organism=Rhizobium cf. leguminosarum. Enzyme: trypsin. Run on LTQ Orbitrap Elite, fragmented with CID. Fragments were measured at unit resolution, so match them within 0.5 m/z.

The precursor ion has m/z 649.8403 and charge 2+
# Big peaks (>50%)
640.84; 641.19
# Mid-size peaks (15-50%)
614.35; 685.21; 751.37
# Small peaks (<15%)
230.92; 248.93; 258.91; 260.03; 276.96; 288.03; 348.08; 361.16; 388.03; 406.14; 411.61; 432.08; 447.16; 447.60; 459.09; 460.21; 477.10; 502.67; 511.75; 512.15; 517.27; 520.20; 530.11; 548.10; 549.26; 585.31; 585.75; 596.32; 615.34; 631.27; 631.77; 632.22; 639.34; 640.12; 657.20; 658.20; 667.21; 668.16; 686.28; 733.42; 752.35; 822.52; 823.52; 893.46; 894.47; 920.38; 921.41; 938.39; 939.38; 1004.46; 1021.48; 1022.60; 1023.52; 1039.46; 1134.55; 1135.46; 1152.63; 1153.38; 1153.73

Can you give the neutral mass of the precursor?
Applying (m/z − 1.00728) × 2 yields 1297.666 Da.

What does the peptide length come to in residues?
Residue count: 12.

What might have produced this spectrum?
EFEAAHPGVTIK
P(correct): 99%
Could also be: nothing close

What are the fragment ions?
361.16: y3+ | 388.03: b3-H2O+ | 447.16: y9++ | 459.09: b4-H2O+ | 502.67: y10-H2O++ | 511.75: y10++ | 517.27: y5+ | 530.11: b5-H2O+ | 548.10: b5+ | 585.31: y11++ | 614.35: y6+ | 615.34: y6+ isotope | 640.84: precursor-H2O++ | 657.20: a6+ | 667.21: b6-H2O+ | 668.16: b6-H2O+ isotope | 685.21: b6+ | 686.28: b6+ isotope | 751.37: y7+ | 752.35: y7+ isotope | 822.52: y8+ | 823.52: y8+ isotope | 893.46: y9+ | 894.47: y9+ isotope | 938.39: b9+ | 939.38: b9+ isotope | 1022.60: y10+ | 1023.52: y10+ isotope | 1039.46: b10+ | 1134.55: b11-H2O+ | 1135.46: b11-H2O+ isotope

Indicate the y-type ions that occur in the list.
y3, y5, y6, y7, y8, y9, y10 and y11.

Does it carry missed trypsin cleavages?
No.